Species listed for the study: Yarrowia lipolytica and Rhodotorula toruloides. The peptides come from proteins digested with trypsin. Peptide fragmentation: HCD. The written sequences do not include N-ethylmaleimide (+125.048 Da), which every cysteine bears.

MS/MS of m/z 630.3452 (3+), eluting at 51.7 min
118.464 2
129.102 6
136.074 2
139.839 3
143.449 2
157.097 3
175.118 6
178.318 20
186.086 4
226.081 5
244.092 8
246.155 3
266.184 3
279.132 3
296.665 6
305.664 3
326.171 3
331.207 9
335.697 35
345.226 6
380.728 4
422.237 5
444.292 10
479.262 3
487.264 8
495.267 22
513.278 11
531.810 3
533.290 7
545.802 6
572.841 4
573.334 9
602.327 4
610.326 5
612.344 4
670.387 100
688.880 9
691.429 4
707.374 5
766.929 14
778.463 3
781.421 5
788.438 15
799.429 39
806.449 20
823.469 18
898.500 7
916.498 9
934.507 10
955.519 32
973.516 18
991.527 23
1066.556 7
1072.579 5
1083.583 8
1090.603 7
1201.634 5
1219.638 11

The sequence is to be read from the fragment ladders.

The precursor appears at m/z 630.3452 with charge 3+; its neutral mass is 1888.014 Da.

y ions in order from the C-terminus, measured from water plus a proton (19.018):
y1 175.118: +156.100 = R
y2 246.155: +71.037 = A
y3 345.226: +99.071 = V
y4 444.292: +99.066 = V
y5 573.334: +129.042 = E
y6 670.387: +97.053 = P
y7 799.429: +129.042 = E
y8 898.500: +99.071 = V
y9 955.519: +57.019 = G
y10 1083.583: +128.064 = Q
MH+ - last y ion: 805.44 = an open gap

b ions in order from the N-terminus, measured from a proton (1.007):
b2 244.092: +243.085 = perhaps D + Q, or E + N, or G + W (order unknown)
b4 513.278: +269.186 = perhaps L/I + R (order unknown)
b5 610.326: +97.048 = P
b6 707.374: +97.048 = P
b7 806.449: +99.075 = V
b8 934.507: +128.058 = Q
b9 991.527: +57.020 = G
b10 1090.603: +99.076 = V
b11 1219.638: +129.035 = E

That gives {243.085}{269.186}PPVQGVEPEVVAR; these steps do not settle the rest.

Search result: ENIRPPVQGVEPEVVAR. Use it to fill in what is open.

EN weighs 243.086, for the gap of 243.085.
IR weighs 269.185, for the gap of 269.186.
Whole peptide: calculated 1888.017 Da, measured 1888.014.

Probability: 0.99
Assigned peaks: y1 at 175.118 | y2 at 246.155 | y3 at 345.226 | y4 at 444.292 | y5 at 573.334 | y6 at 670.387 | y6++ at 335.697 | y7 at 799.429 | y8 at 898.500 | y9 at 955.519 | y10 at 1083.583 | y13++ at 688.880 | y14++ at 766.929 | y15++ at 823.469 | b2 at 244.092 | b4 at 513.278 | b5 at 610.326 | b5++ at 305.664 | b6 at 707.374 | b7 at 806.449 | b8 at 934.507 | b9 at 991.527 | b10 at 1090.603 | b10++ at 545.802 | b11 at 1219.638 | y7-H2O at 781.421 | y10-NH3 at 1066.556 | y10-H2O++ at 533.290 | b2-H2O at 226.081 | b4-H2O at 495.267 | b5-H2O++ at 296.665 | b7-H2O at 788.438 | b8-H2O at 916.498 | b9-H2O at 973.516 | b9-H2O++ at 487.264 | b10-H2O at 1072.579 | b11-H2O at 1201.634 | internal GV-CO at 129.102 | internal GV at 157.097 | internal QG at 186.086 | internal VEP at 326.171 | internal PPVQ at 422.237 | internal PPVQG at 479.262